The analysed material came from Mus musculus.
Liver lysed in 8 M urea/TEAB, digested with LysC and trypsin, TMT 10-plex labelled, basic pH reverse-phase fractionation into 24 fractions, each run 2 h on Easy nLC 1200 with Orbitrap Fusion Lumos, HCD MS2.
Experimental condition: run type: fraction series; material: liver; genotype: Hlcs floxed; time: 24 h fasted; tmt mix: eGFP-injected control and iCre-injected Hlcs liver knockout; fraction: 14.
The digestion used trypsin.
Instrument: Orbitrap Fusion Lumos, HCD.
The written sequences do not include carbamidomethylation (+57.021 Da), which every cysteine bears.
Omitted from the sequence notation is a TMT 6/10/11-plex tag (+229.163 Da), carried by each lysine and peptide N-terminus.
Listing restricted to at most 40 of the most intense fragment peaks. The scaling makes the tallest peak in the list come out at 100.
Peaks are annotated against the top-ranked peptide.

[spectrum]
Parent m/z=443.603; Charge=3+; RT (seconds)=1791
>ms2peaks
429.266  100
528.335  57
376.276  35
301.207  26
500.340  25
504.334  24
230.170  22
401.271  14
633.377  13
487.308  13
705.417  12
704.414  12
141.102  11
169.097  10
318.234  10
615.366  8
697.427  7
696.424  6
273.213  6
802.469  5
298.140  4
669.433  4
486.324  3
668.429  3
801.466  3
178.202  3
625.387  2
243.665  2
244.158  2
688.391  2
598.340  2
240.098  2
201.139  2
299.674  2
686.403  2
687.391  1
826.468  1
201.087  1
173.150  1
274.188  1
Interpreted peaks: internal-PA-CO at 141.102, internal-PA at 169.097, internal-AE at 201.087, tag ion at 230.170, y2-NH3^2 at 244.158, a1 at 273.213, internal-PAE at 298.140, b1 at 301.207, y1 at 376.276, a2 at 401.271, b2 at 429.266, y2-H2O at 486.324, y2-NH3 at 487.308, a3 at 500.340, y2 at 504.334, b3 at 528.335, y3-H2O at 615.366, b4 at 625.387, y3 at 633.377, a5 at 668.429, y4-H2O at 686.403, y4-NH3 at 687.391, b5 at 696.424, y4 at 704.414, y5 at 801.466
Plausible peptides:
* AQVPAEQK: secure
PTMs: only the fixed ones; Elemental formula: C53[13C]8H103N13[15N]2O17; Intensity explained: 88%; Cleavages seen: 7 of 7; Precursor neutral mass: 1327.787 Da